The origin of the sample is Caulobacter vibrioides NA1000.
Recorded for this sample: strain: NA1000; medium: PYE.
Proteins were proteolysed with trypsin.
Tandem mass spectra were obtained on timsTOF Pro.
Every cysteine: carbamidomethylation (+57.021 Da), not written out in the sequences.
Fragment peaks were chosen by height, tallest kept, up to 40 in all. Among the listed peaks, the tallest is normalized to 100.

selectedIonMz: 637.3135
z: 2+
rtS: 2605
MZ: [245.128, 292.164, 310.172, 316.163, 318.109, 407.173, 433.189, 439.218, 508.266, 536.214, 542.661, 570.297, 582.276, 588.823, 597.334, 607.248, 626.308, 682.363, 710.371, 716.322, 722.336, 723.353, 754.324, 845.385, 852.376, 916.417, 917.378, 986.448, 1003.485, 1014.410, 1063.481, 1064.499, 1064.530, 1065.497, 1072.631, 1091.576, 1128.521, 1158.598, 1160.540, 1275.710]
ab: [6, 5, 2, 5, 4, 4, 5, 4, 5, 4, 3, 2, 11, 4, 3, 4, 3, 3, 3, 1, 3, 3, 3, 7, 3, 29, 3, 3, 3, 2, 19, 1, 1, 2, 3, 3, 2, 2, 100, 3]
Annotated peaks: 310.172 y_2; 439.218 y_3; 845.385 y_6; 916.417 y_7; 1063.481 y_8; 1160.540 y_9; 292.164 y_2-H2O; 245.128 PF internal; 316.163 PFA internal; 407.173 GYW internal; 536.214 GYWE internal
Leading candidate: IPFAGYWEYK
Est. probability: 99%
Other candidates: none in contention
Mods: none | Elemental formula: C65H84N12O15 | Share of listed intensity explained: 67% | Bond coverage: 6 of 9 | Protein: PDZ domain family protein (CCNA_00150, A0A0H3C2W3) | Observed mass: 1272.612 Da